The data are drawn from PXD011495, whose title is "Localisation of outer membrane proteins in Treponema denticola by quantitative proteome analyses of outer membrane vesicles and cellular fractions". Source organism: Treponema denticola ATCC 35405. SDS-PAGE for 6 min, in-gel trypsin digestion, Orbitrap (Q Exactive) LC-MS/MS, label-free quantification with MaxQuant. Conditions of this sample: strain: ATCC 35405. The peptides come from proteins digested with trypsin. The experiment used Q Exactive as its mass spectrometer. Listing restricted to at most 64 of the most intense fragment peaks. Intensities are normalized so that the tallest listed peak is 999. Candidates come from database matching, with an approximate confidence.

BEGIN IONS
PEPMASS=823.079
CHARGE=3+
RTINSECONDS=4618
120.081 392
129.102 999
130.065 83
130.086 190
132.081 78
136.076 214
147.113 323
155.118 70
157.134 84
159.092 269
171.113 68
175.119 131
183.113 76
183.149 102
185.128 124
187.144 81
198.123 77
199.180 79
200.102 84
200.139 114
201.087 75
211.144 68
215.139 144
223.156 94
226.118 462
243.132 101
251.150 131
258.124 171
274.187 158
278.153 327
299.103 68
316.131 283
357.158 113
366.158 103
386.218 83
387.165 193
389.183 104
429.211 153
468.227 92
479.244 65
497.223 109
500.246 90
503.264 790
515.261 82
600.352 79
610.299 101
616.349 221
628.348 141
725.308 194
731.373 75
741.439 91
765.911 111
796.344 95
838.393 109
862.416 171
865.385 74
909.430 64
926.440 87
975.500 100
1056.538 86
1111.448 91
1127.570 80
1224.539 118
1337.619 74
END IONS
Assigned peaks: y(1)-H2O (129.102), y(1)-NH3 (130.086), y(1) (147.113), W immonium (159.092), b(2)-NH3 (183.113), b(2) (200.139), y(2) (278.153), internal PQM (357.158), internal PMH (366.158), b(3) (386.218), internal AWE (387.165), y(3)-NH3 (389.183), internal WEI (429.211), y(8)-H2O++ (479.244), y(4) (503.264), b(4) (515.261), a(5) (600.352), y(5) (616.349), b(5) (628.348), internal PMHIMD (725.308), y(6) (731.373), y(7) (862.416), b(16)++ (926.440), y(8) (975.500), b(9) (1056.538), b(10) (1127.570)
Top candidate: KAWEILAEDAPMHIMDIPQMK
Assignment confidence: very high, 99%
Runners-up: -
Modified residues: none
Chemical formula: C110H175N27O31S3
Theoretical neutral mass: 2466.2109 Da
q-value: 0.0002
Taxon: Treponema denticola
Measured neutral mass: 2466.215 Da
Residues the ladder does not order: K1-A2, L6-D9, P11-H13, P18-Q19